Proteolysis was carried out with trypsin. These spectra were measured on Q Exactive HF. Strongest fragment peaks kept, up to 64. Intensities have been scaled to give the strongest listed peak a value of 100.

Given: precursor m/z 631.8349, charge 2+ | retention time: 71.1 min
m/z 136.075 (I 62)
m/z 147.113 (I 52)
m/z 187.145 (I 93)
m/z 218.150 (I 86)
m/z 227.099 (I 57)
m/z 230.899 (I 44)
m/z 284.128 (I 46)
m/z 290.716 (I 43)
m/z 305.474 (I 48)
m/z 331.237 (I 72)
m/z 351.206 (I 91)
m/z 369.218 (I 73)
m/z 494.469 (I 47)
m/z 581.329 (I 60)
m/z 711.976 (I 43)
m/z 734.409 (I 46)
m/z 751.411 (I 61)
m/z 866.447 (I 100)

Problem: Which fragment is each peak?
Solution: 147.113: y1+ +K, 218.150: y2+ +A, 331.237: y3+ +L, 581.329: y5+ +SY, 866.447: y8+ +DAV, 284.128: b3+ +[Gln->pyro-Glu]-QAT, 734.409: y7-NH3+, 136.075: imm(Y)

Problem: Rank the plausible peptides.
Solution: [Gln->pyro-Glu]-QATIDAVSYLAK - 99%

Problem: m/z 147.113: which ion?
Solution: The ion y1+ gives the peak at m/z 147.113; it corresponds to the last residue (K), charge 1+.